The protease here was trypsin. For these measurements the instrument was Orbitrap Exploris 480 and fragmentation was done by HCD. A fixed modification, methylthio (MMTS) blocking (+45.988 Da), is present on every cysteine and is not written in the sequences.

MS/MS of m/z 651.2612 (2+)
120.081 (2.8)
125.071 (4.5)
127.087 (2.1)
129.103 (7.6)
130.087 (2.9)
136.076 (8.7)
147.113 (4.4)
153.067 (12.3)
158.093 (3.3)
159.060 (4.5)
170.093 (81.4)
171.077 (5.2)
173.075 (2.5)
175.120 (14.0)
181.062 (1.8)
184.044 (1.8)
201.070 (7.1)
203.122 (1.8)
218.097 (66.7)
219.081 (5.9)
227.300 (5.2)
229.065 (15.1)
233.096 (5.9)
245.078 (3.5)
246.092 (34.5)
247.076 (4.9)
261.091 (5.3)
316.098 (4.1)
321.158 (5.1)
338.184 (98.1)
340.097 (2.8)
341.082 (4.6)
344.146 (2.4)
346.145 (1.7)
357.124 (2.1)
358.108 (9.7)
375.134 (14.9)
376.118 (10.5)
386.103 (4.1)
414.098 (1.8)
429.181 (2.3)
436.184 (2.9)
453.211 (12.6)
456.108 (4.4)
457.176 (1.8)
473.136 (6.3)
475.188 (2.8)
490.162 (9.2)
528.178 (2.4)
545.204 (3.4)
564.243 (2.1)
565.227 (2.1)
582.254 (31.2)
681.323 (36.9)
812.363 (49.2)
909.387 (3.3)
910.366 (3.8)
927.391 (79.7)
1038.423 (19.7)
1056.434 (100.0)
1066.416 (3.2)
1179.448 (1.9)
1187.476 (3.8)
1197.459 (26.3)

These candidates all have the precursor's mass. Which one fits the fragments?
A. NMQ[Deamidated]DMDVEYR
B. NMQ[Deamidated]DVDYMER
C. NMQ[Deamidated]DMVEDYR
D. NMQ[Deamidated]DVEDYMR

Answer: C
Ion types: b and y; matched: 10 for A, 8 for B, 12 for C and 8 for D.

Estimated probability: 0.99
Fragment ions: Y immonium (136.076) | y(1)-NH3 (158.093) | y(1) (175.120) | a(2) (218.097) | int(DM-CO) (219.081) | b(2)-NH3 (229.065) | int(MQ[Deamidated]-CO) (233.096) | int(Q[Deamidated]D) (245.078) | b(2) (246.092) | int(DM) (247.076) | int(MQ[Deamidated]) (261.091) | y(2)-NH3 (321.158) | y(2) (338.184) | int(VED) (344.146) | int(DMV) (346.145) | b(3)-H2O (357.124) | b(3)-NH3 (358.108) | b(3) (375.134) | int(MQ[Deamidated]D) (376.118) | y(3)-NH3 (436.184) | y(3) (453.211) | b(4)-NH3 (473.136) | int(Q[Deamidated]DMV) (475.188) | b(4) (490.162) | y(4)-H2O (564.243) | y(4)-NH3 (565.227) | y(4) (582.254) | y(5) (681.323) | y(6) (812.363) | y(7)-H2O (909.387) | y(7)-NH3 (910.366) | y(7) (927.391) | y(8)-H2O (1038.423) | y(8) (1056.434) | y(9) (1187.476)